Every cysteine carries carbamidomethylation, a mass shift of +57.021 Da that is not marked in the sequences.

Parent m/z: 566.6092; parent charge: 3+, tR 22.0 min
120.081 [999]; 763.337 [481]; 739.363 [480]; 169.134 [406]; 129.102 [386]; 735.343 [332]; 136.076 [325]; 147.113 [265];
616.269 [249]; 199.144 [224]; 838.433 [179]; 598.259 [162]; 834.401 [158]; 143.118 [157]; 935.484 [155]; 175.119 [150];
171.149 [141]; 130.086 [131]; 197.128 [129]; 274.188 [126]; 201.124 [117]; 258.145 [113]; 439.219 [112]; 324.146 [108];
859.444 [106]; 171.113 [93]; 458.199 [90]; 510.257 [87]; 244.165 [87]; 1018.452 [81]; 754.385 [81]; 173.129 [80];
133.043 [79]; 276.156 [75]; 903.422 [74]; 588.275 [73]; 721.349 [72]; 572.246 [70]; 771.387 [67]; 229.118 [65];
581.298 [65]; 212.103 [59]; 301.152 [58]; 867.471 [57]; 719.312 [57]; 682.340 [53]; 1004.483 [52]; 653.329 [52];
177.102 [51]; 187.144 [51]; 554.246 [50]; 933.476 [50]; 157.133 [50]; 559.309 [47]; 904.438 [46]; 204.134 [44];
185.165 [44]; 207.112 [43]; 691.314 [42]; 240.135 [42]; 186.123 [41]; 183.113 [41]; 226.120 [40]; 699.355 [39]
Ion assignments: y1 at 147.113, y2 at 276.156, y3 at 439.219, y4 at 510.257, y5 at 581.298, y6 at 682.340, y7 at 739.363, y8 at 838.433, y9 at 935.484, b4 at 458.199, b6 at 616.269, b7 at 763.337, y1-H2O at 129.102, y1-NH3 at 130.086, y2-H2O at 258.145, y7-H2O at 721.349, b6-H2O at 598.259, a6 at 588.275, a7 at 735.343, internal-PV-CO at 169.134, internal-PV at 197.128, internal-GTAA at 301.152, imm(F) at 120.081, imm(Y) at 136.076
What it could be:
1. GREDGTFPVGTAAYEK: confident, 99%
Modifications: none
Chemical formula: C74H112N20O26
Theoretical neutral mass: 1696.8057 Da
Mass error: +0.1 ppm
Backbone bonds with an ion: 11 of 15
Measured neutral mass: 1696.806 Da
Order taken from the database: G1-D4, G5-T6

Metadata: The proteins had been digested by trypsin. Mass spectrometer: Q Exactive HF. Fragmentation method: HCD.